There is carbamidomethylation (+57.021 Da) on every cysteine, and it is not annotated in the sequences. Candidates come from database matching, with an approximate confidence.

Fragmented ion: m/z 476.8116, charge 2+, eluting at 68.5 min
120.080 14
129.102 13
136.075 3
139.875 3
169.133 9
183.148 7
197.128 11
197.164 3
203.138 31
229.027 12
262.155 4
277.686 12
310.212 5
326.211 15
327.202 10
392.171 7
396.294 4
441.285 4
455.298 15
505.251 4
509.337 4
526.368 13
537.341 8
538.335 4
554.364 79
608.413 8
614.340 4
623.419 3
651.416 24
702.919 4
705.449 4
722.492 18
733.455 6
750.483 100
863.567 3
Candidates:
* KVNIVPVIA: almost certain, 99%
Mods: none
Theoretical neutral mass: 951.6117 Da
Precursor error: -3.2 ppm
Backbone bonds with an ion: 5 of 8
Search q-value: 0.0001
Source protein: Septin-2 (SEPTIN2, Q15019)
Residues: 174-182
Species: Homo sapiens
Observed mass: 951.609 Da
Stretches of unproven order: K1-I4
Peak labels:
750.483  b7
554.364  b5
203.138  y2
651.416  b6
722.492  a7
326.211  b6++
455.298  b4
526.368  a5
277.686  b5++
197.128  int(VP)
327.202  int(VNI)
169.133  int(VP-CO)
537.341  b5-NH3
733.455  b7-NH3
310.212  int(IVP)
863.567  b8
623.419  a6

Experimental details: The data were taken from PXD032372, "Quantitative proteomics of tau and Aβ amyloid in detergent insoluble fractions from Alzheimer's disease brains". The origin of the sample is Homo sapiens. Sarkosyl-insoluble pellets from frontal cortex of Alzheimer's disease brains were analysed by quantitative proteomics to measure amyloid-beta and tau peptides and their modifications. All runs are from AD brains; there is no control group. Experimental condition: material: frontal cortex; clinical group: Alzheimer's disease. Digestion protease: Lys-N. Which instrument and fragmentation? Orbitrap Eclipse and HCD.